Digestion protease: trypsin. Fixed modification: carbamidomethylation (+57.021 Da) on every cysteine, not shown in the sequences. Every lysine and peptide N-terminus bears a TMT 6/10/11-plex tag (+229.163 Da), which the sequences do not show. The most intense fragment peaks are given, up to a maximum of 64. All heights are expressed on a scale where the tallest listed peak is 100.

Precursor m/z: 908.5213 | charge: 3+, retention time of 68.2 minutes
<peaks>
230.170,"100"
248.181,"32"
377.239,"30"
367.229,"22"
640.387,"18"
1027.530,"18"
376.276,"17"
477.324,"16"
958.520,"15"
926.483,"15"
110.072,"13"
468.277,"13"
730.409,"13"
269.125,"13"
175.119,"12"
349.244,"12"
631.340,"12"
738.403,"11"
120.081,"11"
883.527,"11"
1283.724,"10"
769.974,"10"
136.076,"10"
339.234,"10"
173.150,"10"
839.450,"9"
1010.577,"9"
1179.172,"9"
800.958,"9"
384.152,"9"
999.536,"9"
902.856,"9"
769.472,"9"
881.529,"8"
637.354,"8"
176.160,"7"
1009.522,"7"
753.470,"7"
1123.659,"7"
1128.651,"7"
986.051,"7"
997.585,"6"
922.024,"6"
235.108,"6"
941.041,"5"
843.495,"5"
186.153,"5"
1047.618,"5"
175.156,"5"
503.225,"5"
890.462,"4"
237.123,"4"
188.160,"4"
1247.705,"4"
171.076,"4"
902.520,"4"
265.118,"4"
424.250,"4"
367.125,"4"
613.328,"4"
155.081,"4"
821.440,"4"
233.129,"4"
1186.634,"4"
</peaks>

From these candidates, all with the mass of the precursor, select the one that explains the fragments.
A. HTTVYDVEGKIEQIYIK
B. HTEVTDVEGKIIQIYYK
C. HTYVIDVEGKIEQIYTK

Best fit: C
Totals of matched b and y ions: 5 for A, 5 for B and 24 for C.

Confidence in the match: secure
Peak labels: 376.276 y1; 477.324 y2; 640.387 y3; 753.470 y4; 377.239 y4++; 881.529 y5; 1010.577 y6; 1123.659 y7; 769.472 y9++; 883.527 y11++; 941.041 y12++; 997.585 y13++; 1128.651 y15++; 1179.172 y16++; 367.229 b1; 468.277 b2; 631.340 b3; 730.409 b4; 843.495 b5; 958.520 b6; 1186.634 b8; 800.958 b10++; 922.024 b12++; 986.051 b13++; 613.328 b3-H2O; 339.234 a1; 902.520 p-H2O+++; 902.856 p-NH3+++; 237.123 internal TY-CO; 265.118 internal TY; 110.072 H immonium; 136.076 Y immonium; 230.170 whole tag; 769.974 y9++ isotope